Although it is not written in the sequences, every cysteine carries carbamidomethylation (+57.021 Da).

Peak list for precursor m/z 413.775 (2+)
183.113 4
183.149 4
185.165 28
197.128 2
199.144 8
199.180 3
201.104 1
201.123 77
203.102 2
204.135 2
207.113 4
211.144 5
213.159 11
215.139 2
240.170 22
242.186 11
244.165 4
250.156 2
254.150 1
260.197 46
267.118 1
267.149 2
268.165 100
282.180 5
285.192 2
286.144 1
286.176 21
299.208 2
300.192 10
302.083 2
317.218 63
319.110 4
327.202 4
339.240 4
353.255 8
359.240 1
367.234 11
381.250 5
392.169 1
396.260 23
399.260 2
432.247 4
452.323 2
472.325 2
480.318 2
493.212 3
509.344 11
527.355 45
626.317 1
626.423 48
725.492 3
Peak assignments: 260.20 (y2 +LK); 317.22 (y3 +G); 527.36 (y5 +IP); 626.42 (y6 +V); 725.49 (y7 +V); 201.12 (b2 +TV); 300.19 (b3 +V); 242.19 (y2-H2O); 299.21 (y3-H2O); 396.26 (y4-H2O); 183.11 (b2-H2O); 282.18 (b3-H2O); 183.15 (internal IP-CO); 185.17 (internal VI-CO); 199.14 (internal VV); 211.14 (internal IP); 213.16 (internal VI); 268.17 (internal IPG); 367.23 (internal VIPG); 381.25 (internal IPGL)
Match: TVVIPGLK (confidence 0.99)
Molecular formula: C39H71N9O10
Monoisotopic mass: 825.5324 Da
Matched intensity: 80%
Source protein: Uncharacterized protein (LMXM_36_2550, E9AT32)
Location: 336-343

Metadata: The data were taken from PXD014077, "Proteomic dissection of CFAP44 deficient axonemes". The sample was obtained from Leishmania mexicana MHOM/GT/2001/U1103. Recorded for this sample: strain: MHOM/GT/2001/U1103 Cas9 T7; material: flagellar skeletons (axonemes) of promastigotes; genotype: parental (Cas9 T7); extract: detergent- and salt-insoluble flagellar skeleton fraction. Peptides were generated by digestion with trypsin. The fragmentation method was HCD, and the measurements were made on Q Exactive.